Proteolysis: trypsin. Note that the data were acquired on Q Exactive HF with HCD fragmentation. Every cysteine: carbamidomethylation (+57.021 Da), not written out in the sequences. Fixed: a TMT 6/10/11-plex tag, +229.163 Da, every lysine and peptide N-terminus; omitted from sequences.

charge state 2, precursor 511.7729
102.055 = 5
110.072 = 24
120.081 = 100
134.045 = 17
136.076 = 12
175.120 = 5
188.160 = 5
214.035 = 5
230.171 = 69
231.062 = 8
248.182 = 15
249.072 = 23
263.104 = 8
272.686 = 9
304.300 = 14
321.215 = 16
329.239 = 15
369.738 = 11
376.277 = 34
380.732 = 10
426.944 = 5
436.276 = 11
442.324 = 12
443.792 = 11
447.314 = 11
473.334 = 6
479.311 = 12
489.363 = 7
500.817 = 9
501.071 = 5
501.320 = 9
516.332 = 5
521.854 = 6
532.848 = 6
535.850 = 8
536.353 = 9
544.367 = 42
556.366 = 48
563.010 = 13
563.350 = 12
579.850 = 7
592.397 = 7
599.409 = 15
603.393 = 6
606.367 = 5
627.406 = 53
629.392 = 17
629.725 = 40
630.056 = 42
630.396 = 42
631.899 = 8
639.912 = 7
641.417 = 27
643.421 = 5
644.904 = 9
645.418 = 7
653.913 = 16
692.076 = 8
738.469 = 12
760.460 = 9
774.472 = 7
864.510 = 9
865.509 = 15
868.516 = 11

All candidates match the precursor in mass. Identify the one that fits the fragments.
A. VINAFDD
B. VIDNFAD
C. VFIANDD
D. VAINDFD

A - VINAFDD.

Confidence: 0.98
Explained peaks:
- F immonium, 120.081
- y1, 134.045
- tag ion, 230.171
- y2-H2O, 231.062
- y2, 249.072
- b1, 329.239
- b2, 442.324
- b3, 556.366
- a4, 599.409
- b4, 627.406
- b5, 774.472